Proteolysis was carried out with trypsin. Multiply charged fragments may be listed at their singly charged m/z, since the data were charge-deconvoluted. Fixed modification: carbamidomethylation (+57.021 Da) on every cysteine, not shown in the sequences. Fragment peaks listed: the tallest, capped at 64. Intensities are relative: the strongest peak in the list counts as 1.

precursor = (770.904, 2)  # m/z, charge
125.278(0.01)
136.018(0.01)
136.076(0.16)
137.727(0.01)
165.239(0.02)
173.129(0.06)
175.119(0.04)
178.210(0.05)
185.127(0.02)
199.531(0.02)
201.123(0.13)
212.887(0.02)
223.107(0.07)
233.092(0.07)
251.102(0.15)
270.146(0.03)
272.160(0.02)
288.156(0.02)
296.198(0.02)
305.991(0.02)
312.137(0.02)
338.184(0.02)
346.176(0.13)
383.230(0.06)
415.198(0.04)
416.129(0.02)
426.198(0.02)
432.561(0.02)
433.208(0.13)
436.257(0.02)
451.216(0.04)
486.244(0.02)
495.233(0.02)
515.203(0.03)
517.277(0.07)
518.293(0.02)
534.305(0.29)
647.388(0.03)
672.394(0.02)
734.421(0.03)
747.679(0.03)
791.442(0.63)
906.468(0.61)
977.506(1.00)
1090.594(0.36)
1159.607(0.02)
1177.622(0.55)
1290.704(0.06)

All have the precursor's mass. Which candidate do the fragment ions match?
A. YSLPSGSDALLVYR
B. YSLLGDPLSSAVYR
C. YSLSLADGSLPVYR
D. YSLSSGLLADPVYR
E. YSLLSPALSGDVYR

Option: C; peptide: YSLSLADGSLPVYR. Matched b and y ions stand at 5 for A, 5 for B, 13 for C, 8 for D and 6 for E.

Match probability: 99%
Assignments:
136.076 Y immonium
173.129 int(SL-CO)
175.119 y1
185.127 int(LA)
201.123 int(SL)
223.107 a2
233.092 b2-H2O
251.102 b2
270.146 int(SLS-H2O)
272.160 int(SLA)
288.156 int(SLS)
338.184 y2
346.176 b3-H2O
433.208 b4-H2O
451.216 b4
517.277 y4-NH3
534.305 y4
647.388 y5
734.421 y6
791.442 y7
906.468 y8
977.506 y9
1090.594 y10
1159.607 y11-H2O
1177.622 y11
1290.704 y12